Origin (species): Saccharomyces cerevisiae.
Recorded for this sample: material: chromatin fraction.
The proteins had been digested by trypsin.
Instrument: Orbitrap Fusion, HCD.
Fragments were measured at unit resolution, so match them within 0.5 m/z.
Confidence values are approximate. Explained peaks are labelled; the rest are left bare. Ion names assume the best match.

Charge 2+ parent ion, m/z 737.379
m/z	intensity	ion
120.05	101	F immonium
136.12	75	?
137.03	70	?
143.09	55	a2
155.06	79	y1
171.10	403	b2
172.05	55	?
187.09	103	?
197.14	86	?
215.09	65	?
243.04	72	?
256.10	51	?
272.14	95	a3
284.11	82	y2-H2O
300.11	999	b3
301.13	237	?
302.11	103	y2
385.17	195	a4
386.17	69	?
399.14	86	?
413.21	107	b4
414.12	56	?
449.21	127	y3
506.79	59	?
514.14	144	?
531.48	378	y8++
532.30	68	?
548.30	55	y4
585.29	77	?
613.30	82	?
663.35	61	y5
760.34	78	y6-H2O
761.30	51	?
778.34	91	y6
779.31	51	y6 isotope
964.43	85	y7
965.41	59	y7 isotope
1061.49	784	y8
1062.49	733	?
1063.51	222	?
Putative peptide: LGEIPWDDVFFK[Label:13C(6)15N(2)], 0.99
Calculated monoisotopic mass: 1472.7431 Da | Matched intensity: 62% | Protein's organism: Saccharomyces cerevisiae | Precursor neutral mass: 1472.743 Da | Residues whose order the peaks leave open: L1-G2